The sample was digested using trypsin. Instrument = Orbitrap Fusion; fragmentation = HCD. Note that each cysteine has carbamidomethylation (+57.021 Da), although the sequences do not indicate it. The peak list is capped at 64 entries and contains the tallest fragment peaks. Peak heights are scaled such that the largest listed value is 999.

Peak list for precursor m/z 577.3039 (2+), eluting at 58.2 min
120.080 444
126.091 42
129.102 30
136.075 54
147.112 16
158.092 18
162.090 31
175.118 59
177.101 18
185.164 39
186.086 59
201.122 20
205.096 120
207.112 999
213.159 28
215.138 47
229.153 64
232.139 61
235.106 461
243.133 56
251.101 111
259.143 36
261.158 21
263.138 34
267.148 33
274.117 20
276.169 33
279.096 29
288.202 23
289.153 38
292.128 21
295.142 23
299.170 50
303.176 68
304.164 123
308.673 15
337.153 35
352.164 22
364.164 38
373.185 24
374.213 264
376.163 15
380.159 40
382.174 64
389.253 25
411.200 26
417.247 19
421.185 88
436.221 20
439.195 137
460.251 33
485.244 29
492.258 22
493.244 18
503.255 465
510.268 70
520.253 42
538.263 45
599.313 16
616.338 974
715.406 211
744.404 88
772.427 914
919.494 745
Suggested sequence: SFFGVIEAAGR
Estimated confidence: very strong
Mods: none | Molecular formula: C53H80N14O15 | Calculated mass: 1152.5928 Da | Explained intensity: 87% | Bond coverage: 9 of 10 | Observed mass: 1152.593 Da | Residues the ladder does not order: S1-F2
Marked peaks: {"120.08": "imm(F)", "158.09": "y1-NH3", "175.12": "y1", "177.10": "int. FG-CO", "185.16": "int. VI-CO", "205.10": "int. FG", "207.11": "a2", "213.16": "int. VI", "215.14": "int. IE-CO", "232.14": "y2", "235.11": "b2", "243.13": "int. IE", "267.15": "int. FF-CO", "295.14": "int. FF", "303.18": "y3", "304.16": "int. FGV", "308.67": "y6++", "352.16": "int. FFG", "364.16": "b3-H2O", "374.21": "y4", "382.17": "b3", "411.20": "a4", "417.25": "int. FGVI", "421.19": "b4-H2O", "439.20": "b4", "460.25": "y9++", "485.24": "y5-H2O", "503.26": "y5", "510.27": "a5", "520.25": "b5-H2O", "538.26": "b5", "599.31": "y6-NH3", "616.34": "y6", "715.41": "y7", "772.43": "y8", "919.49": "y9"}